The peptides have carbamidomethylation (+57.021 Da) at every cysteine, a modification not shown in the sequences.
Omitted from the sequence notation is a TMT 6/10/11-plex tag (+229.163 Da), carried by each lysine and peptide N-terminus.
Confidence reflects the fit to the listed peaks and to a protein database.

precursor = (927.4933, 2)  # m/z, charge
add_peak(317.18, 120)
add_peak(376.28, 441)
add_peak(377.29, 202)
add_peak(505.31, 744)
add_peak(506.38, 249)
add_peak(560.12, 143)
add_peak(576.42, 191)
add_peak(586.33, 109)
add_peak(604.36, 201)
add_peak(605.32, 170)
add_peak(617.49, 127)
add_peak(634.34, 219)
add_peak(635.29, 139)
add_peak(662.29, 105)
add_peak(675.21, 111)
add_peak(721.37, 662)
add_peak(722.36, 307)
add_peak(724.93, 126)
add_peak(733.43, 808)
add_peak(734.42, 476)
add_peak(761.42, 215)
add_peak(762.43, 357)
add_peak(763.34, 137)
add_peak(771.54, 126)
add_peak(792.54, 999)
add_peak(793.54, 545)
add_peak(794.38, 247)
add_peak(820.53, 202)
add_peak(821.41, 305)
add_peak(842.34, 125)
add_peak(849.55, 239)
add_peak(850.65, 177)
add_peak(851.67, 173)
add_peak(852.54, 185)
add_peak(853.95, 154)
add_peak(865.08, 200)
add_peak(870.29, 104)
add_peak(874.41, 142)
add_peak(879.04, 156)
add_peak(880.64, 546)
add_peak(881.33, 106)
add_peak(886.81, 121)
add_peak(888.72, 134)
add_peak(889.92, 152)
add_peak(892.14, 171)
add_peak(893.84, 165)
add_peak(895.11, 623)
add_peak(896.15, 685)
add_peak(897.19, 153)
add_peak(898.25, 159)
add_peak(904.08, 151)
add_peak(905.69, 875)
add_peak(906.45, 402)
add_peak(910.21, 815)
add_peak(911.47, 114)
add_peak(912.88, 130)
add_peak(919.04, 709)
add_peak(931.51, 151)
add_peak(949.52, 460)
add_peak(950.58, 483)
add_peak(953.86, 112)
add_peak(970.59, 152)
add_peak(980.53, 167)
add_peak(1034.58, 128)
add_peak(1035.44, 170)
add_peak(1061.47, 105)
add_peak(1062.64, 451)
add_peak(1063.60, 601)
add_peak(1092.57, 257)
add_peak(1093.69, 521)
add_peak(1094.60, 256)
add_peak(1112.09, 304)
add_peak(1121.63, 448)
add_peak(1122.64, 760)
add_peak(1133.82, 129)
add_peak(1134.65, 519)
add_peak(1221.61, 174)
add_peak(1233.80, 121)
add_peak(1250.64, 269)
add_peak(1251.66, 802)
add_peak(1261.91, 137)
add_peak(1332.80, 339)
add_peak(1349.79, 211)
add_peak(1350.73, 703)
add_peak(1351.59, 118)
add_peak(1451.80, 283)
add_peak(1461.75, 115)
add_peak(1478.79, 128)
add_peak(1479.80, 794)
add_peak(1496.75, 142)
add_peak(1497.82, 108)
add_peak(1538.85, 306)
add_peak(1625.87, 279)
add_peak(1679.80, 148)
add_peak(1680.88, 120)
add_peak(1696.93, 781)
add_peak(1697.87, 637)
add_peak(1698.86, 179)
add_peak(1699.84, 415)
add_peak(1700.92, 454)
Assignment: SSTVESEIASEEK (confident)
Modified residues: only the fixed ones
Chemical formula: C72[13C]8H134N16[15N]2O31
Precursor error: +2.6 ppm
Intensity explained: 30%
Backbone bonds with an ion: 9 of 12
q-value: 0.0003
Protein match: Zinc finger and BTB domain-containing protein 1 (ZBTB1, Q9Y2K1)
Species: Homo sapiens
Observed mass: 1852.972 Da
Stretches of unproven order: S2-V4
Peak annotations:
792.54 → y5
905.69 → y6
733.43 → b5
505.31 → y2 or b3
721.37 → y4
793.54 → y5 isotope
734.42 → b5 isotope
949.52 → b7
1062.64 → b8
1121.63 → y8
376.28 → y1 or a2
722.36 → y4 isotope
1250.64 → y9
634.34 → y3
1349.79 → y10 or b11
820.53 → b6
604.36 → b4
576.42 → a4
931.51 → b7-H2O
1478.79 → b12
1034.58 → y7
317.18 → b1
586.33 → b4-H2O

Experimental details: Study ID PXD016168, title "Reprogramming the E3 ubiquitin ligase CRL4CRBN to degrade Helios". Sample organism: Homo sapiens. Recorded for this sample: run type: fraction series; strain: Jurkat; material: cells; health: T-cell acute lymphoblastic leukemia cell line; time: 4 hours; tmt channels: vehicle (DMSO) x3, ALV1 1 µM, ALV2 1 µM; fraction: 23. The protease here was trypsin. Instrument: Orbitrap Fusion Lumos; fragmentation: CID. Fragments were measured at unit resolution, so match them within 0.5 m/z.